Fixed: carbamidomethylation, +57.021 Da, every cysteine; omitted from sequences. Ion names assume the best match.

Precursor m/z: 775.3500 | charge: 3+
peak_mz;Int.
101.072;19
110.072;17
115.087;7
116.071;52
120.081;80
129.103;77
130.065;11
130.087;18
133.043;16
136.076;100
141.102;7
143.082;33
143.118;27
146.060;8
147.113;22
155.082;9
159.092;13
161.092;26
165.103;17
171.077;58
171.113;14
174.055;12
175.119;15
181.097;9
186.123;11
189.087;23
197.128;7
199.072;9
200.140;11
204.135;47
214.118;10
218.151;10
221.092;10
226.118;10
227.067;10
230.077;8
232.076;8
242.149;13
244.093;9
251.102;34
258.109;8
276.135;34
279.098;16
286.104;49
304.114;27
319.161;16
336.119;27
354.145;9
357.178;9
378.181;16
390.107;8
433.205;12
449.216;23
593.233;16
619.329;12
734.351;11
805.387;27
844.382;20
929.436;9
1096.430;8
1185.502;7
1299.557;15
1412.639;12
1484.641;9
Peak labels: Imm-Q at 101.072, Imm-F at 120.081, y1-H2O at 129.103, y1-NH3 at 130.087, Imm-C(cam) at 133.043, Imm-Y at 136.076, internal GI-CO at 143.118, y1 at 147.113, Imm-W at 159.092, a2 at 161.092, b2-H2O at 171.077, internal GI at 171.113, y2-H2O at 186.123, b2 at 189.087, y2 at 204.135, internal YG at 221.092, internal ND at 230.077, internal QI at 242.149, internal DY-CO at 251.102, internal FQ at 276.135, internal DY at 279.098, b3-H2O at 286.104, b3 at 304.114, y3 at 319.161, internal DYG at 336.119, internal CND at 390.107, y4 at 433.205, y5 at 593.233, y13²⁺ at 844.382, y15²⁺ at 929.436, y9 at 1185.502, y10 at 1299.557, y11 at 1412.639
Rank 1: STDYGIFQINSRYWCNDGK (99%)
PTMs: only the fixed ones; Formula: C102H146N28O33S; Monoisotopic mass: 2323.0328 Da; Cleavages seen: 12 of 18; Organism: Homo sapiens; Precursor neutral mass: 2323.028 Da; Order not shown by the fragments: S1-T2, G5-I6, F7-Q8, S11-W14

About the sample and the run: Organism of origin: Homo sapiens. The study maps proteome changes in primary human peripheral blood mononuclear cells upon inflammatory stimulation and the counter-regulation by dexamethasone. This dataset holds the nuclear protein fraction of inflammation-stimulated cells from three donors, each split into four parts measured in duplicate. For digestion, trypsin was used. Fragmentation = HCD.